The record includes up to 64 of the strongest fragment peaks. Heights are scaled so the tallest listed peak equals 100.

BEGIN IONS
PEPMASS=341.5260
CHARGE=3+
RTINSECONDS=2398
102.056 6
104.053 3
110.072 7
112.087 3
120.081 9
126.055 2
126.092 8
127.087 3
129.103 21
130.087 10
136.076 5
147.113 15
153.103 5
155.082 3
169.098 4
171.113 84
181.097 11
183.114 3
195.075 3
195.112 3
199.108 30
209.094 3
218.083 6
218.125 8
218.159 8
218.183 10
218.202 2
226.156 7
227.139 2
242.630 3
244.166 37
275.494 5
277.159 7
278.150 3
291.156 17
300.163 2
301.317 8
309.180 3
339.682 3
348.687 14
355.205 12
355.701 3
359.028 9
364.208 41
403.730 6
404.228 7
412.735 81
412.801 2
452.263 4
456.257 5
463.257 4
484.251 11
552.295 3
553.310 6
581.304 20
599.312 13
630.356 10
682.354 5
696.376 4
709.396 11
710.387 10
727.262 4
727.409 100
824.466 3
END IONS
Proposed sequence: TPPGINQAPK - fairly high
Mods: none | Calculated mass: 1021.5556 Da | Mass error: +0.5 ppm | Share of listed intensity explained: 65% | Cleavages seen: 4 of 9 | Source protein: Mitotic interactor and substrate of PLK1 (Misp, Q9D279) | Protein positions: 194-203
Ions assigned:
- 127.087: internal PG-28
- 129.103: y1-18
- 130.087: y1-17
- 147.113: y1
- 155.082: internal PG
- 169.098: internal AP
- 171.113: a2
- 181.097: b2-18
- 195.112: internal PP
- 199.108: b2
- 226.156: y2-18
- 227.139: y2-17
- 244.166: y2
- 275.494: y8(3+)
- 278.150: b3-18
- 364.208: y7(2+)
- 412.735: y8(2+)
- 581.304: internal PGINQA
- 710.387: y7-17
- 727.409: y7
- 824.466: y8

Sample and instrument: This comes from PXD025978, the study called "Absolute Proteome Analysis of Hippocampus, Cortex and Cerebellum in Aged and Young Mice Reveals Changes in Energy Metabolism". The sample was taken from Mus musculus. Sample conditions: strain: C57BL/10J; extract: SDS lysate, MED FASP LysC and trypsin digest. Cleaved with trypsin. Acquisition details: instrument Q Exactive HF, fragmentation HCD.